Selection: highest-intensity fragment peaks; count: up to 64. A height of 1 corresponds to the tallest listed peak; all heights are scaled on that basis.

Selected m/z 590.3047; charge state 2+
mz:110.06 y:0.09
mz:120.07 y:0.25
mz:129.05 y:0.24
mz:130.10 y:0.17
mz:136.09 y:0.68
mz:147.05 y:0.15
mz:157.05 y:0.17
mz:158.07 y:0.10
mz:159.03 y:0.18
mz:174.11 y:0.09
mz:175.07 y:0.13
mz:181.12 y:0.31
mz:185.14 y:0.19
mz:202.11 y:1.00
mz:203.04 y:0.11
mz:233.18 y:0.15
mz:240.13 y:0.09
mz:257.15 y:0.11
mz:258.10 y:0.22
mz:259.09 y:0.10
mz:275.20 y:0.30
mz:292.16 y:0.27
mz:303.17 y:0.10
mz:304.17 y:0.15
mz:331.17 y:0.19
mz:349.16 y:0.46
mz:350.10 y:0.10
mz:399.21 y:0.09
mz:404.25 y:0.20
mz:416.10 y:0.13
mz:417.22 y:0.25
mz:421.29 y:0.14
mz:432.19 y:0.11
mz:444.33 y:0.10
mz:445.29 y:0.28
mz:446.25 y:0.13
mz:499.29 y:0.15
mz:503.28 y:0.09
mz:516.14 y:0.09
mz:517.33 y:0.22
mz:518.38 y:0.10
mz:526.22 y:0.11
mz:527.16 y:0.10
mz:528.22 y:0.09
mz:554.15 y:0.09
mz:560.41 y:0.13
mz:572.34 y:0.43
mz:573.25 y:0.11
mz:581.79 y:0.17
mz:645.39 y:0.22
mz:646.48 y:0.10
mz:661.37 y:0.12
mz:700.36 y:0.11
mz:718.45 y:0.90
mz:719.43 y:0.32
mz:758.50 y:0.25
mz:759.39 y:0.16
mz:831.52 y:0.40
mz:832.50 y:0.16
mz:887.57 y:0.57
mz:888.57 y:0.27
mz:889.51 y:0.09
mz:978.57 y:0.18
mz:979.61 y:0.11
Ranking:
  YEELQITAGR [more likely than not]
  YQELQ(deam)ITAGR [less likely]
More than one sequence is compatible with the scan.
Measured neutral mass: 1178.595 Da
Peak identities, taking the likeliest candidate: 175.07 (y1); 275.20 (b2-H2O); 303.17 (y3); 404.25 (y4); 444.33 (y8 2+); 499.29 (y5-H2O); 517.33 (y5); 518.38 (y5 M+1); 645.39 (y6); 646.48 (y6 M+1); 758.50 (y7); 887.57 (y8); 888.57 (y8 M+1)

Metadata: Biological source: Trypanosoma brucei. Conditions of this sample: strain: procyclic form 29-13; material: mitochondrial extract; extract: streptavidin pulldown of biotinylated proteins; genotype: RESC6-TurboID, RESC14 RNAi. For digestion, trypsin was used. Run on Orbitrap Fusion Lumos, fragmented with HCD. Fragment m/z values are accurate only to about 0.5.